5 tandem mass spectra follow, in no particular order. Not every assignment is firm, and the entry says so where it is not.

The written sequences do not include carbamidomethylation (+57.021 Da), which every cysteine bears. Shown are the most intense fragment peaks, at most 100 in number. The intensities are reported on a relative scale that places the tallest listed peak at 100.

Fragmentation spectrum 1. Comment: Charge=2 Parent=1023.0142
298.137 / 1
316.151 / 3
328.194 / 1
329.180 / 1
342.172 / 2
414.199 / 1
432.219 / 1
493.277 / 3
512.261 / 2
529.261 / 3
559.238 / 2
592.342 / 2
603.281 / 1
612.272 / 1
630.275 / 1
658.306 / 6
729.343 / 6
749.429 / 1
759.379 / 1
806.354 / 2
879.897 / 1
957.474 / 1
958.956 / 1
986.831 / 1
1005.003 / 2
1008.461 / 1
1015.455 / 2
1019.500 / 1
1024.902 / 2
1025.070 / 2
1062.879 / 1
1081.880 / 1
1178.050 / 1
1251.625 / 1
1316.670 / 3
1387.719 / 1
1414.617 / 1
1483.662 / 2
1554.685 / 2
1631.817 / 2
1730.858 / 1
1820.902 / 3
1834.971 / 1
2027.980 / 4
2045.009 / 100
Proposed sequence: VTDVNEAPQFSQHVFQAK (confidence 90%)
Assigned peaks: precursor at 2045.009, b7 at 729.343, b6 at 658.306, y11 at 1316.670, y4 at 493.277, b5 at 529.261, b3 at 316.151, y5 at 592.342, b3-H2O at 298.137, y12 at 1387.719, y3-NH3 at 329.180

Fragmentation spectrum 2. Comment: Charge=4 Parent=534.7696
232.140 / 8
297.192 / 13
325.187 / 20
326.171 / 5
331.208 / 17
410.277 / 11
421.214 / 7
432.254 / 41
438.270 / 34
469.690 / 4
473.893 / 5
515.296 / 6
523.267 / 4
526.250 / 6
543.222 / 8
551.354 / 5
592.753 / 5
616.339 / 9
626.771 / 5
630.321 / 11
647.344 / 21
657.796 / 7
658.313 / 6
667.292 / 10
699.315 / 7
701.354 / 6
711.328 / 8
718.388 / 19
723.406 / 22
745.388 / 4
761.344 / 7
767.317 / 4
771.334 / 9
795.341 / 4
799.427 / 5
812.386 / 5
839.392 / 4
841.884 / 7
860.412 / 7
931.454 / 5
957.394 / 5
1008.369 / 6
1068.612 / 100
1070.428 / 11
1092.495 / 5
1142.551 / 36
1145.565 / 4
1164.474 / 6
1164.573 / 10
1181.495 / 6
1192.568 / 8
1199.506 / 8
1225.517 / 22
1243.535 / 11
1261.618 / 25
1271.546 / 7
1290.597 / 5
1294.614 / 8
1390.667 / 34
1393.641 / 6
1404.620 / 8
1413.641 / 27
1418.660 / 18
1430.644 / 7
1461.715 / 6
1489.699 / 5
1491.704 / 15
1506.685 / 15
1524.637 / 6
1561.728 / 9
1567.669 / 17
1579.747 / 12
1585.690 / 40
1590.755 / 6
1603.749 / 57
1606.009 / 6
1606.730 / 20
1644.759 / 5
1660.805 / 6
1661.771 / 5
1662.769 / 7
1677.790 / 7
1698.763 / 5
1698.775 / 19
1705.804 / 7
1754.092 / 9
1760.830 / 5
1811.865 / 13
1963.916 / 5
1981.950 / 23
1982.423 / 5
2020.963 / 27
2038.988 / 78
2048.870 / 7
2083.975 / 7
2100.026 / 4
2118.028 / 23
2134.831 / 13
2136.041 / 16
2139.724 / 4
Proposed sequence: PGGLLLGDVAPNFEANTTVGR, carrying a potassium ion in place of a proton (+37.956 Da) at an undetermined site (confidence 90%)
Assigned peaks: y20 at 2038.988, b16 at 1603.749, y4 at 432.254, y15 at 1585.690, a14 at 1390.667, b5 at 438.270, y20-H2O at 2020.963, y13 at 1413.641, y19 at 1981.950, b8 at 723.406, y11-H2O at 1225.517, y6 at 647.344, b4 at 325.187, y16 at 1698.775, y7 at 718.388, b14 at 1418.660, y3 at 331.208, y15-H2O at 1567.669, precursor at 2136.041, a4 at 297.192, y17 at 1811.865, y11 at 1243.535, y6-NH3 at 630.321, a5 at 410.277, y2 at 232.140, y12++ at 657.796, y5-H2O at 515.296, y7-NH3 at 701.354, a15 at 1461.715, b15 at 1489.699, b6 at 551.354

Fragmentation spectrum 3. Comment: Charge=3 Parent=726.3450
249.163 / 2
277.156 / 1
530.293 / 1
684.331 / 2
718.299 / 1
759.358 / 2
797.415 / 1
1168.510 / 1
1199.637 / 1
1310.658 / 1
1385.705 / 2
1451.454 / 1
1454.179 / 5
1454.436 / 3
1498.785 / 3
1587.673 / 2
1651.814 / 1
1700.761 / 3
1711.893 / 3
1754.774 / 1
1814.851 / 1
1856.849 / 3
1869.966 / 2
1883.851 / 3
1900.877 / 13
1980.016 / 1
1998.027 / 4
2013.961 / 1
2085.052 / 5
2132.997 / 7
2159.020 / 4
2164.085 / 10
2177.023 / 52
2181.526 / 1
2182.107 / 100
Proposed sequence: YISLIYTNYEAGKDDYVK with a sodium ion in place of a proton (+21.982 Da); the site is not settled (confidence 40%); something unlisted (confidence 60%)
Assigned peaks: precursor at 2177.023, y16 at 1900.877, y14 at 1700.761, y16-NH3 at 1883.851, y13 at 1587.673, y17 at 2013.961, b2 at 277.156

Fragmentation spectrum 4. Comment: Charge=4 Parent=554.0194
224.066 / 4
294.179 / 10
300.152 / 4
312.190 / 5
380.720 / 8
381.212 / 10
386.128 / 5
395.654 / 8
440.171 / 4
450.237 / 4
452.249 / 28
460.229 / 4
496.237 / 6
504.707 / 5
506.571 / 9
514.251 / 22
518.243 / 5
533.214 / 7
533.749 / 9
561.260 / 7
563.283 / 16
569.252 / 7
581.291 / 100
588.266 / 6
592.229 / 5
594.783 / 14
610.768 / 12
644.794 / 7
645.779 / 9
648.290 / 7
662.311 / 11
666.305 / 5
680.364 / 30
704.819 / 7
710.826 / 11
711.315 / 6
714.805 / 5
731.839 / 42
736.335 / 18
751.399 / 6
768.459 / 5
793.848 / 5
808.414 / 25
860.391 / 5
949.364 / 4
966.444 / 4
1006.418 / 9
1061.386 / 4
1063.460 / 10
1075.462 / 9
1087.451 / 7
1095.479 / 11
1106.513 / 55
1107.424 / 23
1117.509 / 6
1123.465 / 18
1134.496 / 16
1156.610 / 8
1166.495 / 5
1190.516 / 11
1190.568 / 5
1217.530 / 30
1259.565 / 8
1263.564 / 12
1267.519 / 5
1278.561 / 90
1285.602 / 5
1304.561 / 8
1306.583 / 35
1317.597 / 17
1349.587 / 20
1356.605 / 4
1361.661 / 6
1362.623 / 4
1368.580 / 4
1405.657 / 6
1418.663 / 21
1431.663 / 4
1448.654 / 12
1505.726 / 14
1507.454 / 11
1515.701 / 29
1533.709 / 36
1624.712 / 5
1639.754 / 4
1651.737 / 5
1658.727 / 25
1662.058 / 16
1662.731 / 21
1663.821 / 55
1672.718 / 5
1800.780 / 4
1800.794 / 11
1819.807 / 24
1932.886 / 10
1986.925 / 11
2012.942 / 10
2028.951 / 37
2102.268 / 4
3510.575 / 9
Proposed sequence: LAPITSDPTEATAVGAVEASFK with a potassium ion in place of a proton (+37.956 Da); the site is not settled (confidence 90%)
Assigned peaks: y5 at 581.291, a11 at 1106.513, y20 at 2028.951, b16 at 1533.709, b13 at 1306.583, b12-H2O at 1217.530, y6 at 680.364, y15 at 1515.701, y4 at 452.249, y8 at 808.414, int. PITSD at 514.251, y14 at 1418.663, y13 at 1317.597, b11 at 1134.496, y5-H2O at 563.283, a16 at 1505.726, y18-H2O at 1800.794, y3 at 381.212, y2 at 294.179, b10 at 1063.460, y7 at 751.399, b14 at 1405.657, int. PIT at 312.190, int. AVE at 300.152, y19++ at 966.444

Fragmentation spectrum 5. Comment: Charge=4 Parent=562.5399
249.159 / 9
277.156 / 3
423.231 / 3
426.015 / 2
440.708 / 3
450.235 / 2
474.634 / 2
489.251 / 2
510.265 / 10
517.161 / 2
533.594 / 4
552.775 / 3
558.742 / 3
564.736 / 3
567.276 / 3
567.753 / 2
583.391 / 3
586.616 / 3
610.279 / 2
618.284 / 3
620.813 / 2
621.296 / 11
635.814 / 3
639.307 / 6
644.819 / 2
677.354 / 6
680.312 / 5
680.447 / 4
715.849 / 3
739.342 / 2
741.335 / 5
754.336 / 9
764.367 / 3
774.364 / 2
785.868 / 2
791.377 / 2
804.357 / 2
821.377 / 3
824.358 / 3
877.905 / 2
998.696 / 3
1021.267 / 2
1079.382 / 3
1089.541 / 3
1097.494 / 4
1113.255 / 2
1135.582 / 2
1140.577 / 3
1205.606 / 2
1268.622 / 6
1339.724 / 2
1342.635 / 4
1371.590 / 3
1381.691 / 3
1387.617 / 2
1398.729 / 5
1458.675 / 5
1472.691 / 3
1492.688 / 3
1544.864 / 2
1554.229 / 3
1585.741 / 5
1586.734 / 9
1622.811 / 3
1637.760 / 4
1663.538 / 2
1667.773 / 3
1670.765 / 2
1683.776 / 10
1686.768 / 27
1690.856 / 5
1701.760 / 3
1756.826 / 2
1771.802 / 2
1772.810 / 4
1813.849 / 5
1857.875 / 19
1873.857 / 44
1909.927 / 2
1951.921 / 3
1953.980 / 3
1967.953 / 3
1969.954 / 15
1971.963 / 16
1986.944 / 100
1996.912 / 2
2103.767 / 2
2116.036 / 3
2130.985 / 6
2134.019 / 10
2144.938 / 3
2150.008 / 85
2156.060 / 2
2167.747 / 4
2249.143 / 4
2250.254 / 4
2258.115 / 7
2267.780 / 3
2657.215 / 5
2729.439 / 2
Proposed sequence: IYLTADNLVLNLQDESFTR plus a sodium ion in place of a proton (+21.982 Da), site not determined (confidence 90%)
Assigned peaks: y16 at 1857.875, b17 at 1971.963, y5-H2O at 621.296, y18 at 2134.019, y4 at 510.265, a2 at 249.159, y6 at 754.336, y5 at 639.307, y14-H2O at 1667.773, y18-H2O at 2116.036, y3 at 423.231, b17-H2O at 1953.980, b2 at 277.156, y15 at 1756.826

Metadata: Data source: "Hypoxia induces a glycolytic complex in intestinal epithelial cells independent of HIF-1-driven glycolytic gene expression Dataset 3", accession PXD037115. The analysed material came from Homo sapiens. The study asks how hypoxia promotes glycolysis beyond HIF-1-driven transcription of glycolytic enzymes. Rate-limiting glycolytic enzymes were immunoprecipitated from Caco-2 intestinal epithelial cells kept in normoxia or hypoxia (1% O2), and their interactomes were analysed by mass spectrometry. Enzyme used for proteolysis: trypsin. MS used: Q Exactive. The software merged each recognised isotope cluster into one peak at charge 1.